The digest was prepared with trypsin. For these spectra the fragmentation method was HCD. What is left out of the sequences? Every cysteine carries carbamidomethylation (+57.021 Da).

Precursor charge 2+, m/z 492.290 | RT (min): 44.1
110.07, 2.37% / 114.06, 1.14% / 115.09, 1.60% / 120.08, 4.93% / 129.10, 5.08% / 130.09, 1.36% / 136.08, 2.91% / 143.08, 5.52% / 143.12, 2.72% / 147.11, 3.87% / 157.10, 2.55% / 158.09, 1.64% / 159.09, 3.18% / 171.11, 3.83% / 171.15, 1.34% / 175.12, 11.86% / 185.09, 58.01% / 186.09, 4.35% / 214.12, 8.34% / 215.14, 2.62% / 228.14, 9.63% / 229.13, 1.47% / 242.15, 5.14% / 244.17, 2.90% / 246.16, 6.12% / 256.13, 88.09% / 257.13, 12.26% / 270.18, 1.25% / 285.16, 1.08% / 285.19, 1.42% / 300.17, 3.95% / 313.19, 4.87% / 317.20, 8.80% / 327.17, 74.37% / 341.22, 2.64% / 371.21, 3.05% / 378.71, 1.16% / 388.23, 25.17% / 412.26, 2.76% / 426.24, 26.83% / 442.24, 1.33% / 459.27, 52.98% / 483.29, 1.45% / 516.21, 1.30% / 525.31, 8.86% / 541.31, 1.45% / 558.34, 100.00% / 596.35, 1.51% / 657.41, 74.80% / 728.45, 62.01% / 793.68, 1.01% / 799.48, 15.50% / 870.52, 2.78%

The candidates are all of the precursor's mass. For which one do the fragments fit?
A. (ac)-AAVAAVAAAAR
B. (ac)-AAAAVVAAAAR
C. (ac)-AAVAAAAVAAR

(ac)-AAAAVVAAAAR, option B. Ion types: b and y; matched: 13 for A, 17 for B and 9 for C.

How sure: confident, 99%
Fragment matches:
- 558.34: y6
- 256.13: b3
- 657.41: y7
- 327.17: b4
- 728.45: y8
- 185.09: b2
- 459.27: y5
- 426.24: b5
- 388.23: y4
- 799.48: y9
- 175.12: y1
- 228.14: a3
- 525.31: b6
- 317.20: y3
- 214.12: int. AAA
- 246.16: y2
- 143.08: int. AA
- 242.15: int. AAV
- 313.19: int. AAAV
- 300.17: y3-NH3
- 171.11: int. AV
- 371.21: y4-NH3
- 870.52: y10
- 143.12: int. AV-CO
- 341.22: int. AAVV
- 157.10: a2
- 158.09: y1-NH3
- 115.09: int. AA-CO
- 596.35: b7
- 229.13: y2-NH3
- 541.31: y6-NH3
- 442.24: y5-NH3
- 270.18: int. AVV
- 114.06: b1
- 285.16: int. AAAA